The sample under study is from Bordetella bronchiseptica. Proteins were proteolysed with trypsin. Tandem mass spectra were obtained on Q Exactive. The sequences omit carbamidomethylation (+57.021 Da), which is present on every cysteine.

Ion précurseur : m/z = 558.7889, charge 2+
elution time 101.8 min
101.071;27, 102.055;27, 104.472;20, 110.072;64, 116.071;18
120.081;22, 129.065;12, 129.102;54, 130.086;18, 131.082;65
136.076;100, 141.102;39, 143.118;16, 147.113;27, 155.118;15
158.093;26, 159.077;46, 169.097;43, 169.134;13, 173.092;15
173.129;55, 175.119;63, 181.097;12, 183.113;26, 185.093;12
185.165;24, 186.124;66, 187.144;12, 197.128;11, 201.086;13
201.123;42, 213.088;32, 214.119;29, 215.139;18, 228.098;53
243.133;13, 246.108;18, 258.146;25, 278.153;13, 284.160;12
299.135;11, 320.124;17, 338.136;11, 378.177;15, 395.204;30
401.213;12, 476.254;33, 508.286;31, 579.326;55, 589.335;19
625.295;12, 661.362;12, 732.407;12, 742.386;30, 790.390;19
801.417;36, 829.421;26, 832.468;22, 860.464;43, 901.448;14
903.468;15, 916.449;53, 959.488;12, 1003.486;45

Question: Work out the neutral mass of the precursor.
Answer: M = (m/z − 1.00728) × 2 = 1115.563 Da.

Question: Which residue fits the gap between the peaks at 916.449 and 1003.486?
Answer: For a gap of 87.037, the match is serine (S), with residue mass 87.032.

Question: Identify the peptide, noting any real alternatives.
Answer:
#1 LSSSYALGYR (confident)

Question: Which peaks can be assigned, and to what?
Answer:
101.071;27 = ?, 102.055;27 = ?, 104.472;20 = ?, 110.072;64 = ?, 116.071;18 = ?
120.081;22 = ?, 129.065;12 = ?, 129.102;54 = ?, 130.086;18 = ?, 131.082;65 = ?
136.076;100 = immonium Y, 141.102;39 = ?, 143.118;16 = ?, 147.113;27 = ?, 155.118;15 = ?
158.093;26 = y1-NH3, 159.077;46 = ?, 169.097;43 = ?, 169.134;13 = ?, 173.092;15 = ?
173.129;55 = a2, 175.119;63 = y1, 181.097;12 = ?, 183.113;26 = b2-H2O, 185.093;12 = ?
185.165;24 = ?, 186.124;66 = ?, 187.144;12 = ?, 197.128;11 = ?, 201.086;13 = ?
201.123;42 = b2, 213.088;32 = ?, 214.119;29 = ?, 215.139;18 = ?, 228.098;53 = ?
243.133;13 = ?, 246.108;18 = ?, 258.146;25 = ?, 278.153;13 = ?, 284.160;12 = ?
299.135;11 = ?, 320.124;17 = internal-SSY-H2O, 338.136;11 = internal-SSY, 378.177;15 = y3-NH3, 395.204;30 = y3
401.213;12 = ?, 476.254;33 = ?, 508.286;31 = y4, 579.326;55 = y5, 589.335;19 = ?
625.295;12 = ?, 661.362;12 = ?, 732.407;12 = ?, 742.386;30 = y6, 790.390;19 = ?
801.417;36 = ?, 829.421;26 = y7, 832.468;22 = ?, 860.464;43 = ?, 901.448;14 = ?
903.468;15 = ?, 916.449;53 = y8, 959.488;12 = ?, 1003.486;45 = y9
Likely also present: SASAPDLPTMK [z=2] - y1 147.113, b2 159.077, b3 246.108, y2 278.153, y4 476.254, y5 589.335, y7 801.417, y9 959.488